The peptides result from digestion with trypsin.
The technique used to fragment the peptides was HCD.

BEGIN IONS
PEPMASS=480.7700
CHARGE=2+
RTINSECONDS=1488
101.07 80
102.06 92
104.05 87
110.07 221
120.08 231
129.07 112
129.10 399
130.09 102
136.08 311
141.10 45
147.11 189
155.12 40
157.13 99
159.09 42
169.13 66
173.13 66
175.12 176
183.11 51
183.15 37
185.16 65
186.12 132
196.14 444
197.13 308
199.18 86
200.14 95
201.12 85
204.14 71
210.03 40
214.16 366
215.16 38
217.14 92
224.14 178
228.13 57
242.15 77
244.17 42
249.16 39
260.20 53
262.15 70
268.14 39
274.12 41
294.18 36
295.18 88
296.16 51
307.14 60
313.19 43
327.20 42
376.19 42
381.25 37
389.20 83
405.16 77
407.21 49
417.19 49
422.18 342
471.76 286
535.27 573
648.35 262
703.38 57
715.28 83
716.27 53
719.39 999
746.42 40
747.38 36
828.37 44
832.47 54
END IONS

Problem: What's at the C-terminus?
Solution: Arginine [R].

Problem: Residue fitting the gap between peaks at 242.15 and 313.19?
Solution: Gap of 71.04 observed, consistent with residue mass 71.04 for alanine (A).

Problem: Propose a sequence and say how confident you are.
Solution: QIALIC[Carbamidomethyl]SR
Confidence: near certain, 99%

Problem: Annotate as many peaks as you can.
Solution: y1 (175.12), y2 (262.15), y3 (422.18), y4 (535.27), y4++ (268.14), y5 (648.35), y6 (719.39), y7 (832.47), b2 (242.15), b3 (313.19), y3-NH3 (405.16), b2-H2O (224.14), b3-H2O (295.18), b3-NH3 (296.16), a1 (101.07), a2 (214.16), prec-H2O++ (471.76), internal IC[Carbamidomethyl] (274.12)